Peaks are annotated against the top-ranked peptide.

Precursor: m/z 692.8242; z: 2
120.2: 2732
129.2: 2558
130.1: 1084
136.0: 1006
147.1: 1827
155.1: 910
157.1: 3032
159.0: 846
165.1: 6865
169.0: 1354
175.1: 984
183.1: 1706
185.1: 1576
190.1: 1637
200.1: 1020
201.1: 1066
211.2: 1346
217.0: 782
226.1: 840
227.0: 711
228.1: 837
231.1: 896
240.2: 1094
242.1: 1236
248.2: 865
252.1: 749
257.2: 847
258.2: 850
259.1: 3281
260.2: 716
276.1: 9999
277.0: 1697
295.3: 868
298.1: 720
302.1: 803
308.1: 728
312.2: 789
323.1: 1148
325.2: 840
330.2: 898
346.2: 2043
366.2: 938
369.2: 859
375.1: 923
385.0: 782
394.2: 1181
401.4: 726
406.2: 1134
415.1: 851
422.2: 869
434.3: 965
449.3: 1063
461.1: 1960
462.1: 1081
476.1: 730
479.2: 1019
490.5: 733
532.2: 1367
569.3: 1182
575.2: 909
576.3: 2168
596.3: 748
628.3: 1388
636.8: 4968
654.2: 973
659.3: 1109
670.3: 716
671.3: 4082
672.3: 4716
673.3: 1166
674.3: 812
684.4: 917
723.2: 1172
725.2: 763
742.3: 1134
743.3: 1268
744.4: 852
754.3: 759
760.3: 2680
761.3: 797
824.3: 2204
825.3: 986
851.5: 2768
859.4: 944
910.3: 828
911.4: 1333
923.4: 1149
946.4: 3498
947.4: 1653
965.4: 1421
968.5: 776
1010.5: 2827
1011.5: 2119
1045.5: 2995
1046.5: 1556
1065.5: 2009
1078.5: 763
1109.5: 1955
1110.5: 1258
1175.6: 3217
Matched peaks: b2 = 276.1; b2-NH3 = 259.1; y9 = 1010.5; y7 = 824.3; y5 = 576.3; y9 isotope = 1011.5; y3 = 346.2; y4 = 461.1; y10 = 1109.5; y1 = 147.1; y6 = 723.2; y8 = 923.4; y7 isotope = 825.3; a4 = 434.3; b3 = 375.1; a2 = 248.2; b2-H2O or y2-NH3 = 258.2
Possible peptides: {"FQVSVTM(+15.99)DDAQK": 0.99}
Modifications: oxidation on M7 | Formula: C58H93N15O22S | Monoisotopic mass: 1383.6340 Da | Mass error: -0.1 ppm | Matched intensity: 24% | Taxon: Mus musculus | Order not shown by the fragments: F1-Q2, A10-Q11

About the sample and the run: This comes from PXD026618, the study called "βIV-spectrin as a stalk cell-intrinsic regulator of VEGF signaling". Sample: Mus musculus. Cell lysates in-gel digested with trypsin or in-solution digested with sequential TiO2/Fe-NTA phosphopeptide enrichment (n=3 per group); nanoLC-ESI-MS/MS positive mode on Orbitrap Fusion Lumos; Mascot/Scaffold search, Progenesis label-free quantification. Sample details: material: endothelial cells. The spectra were recorded on Orbitrap Fusion Lumos. The fragment scans are low resolution (about ±0.5 m/z).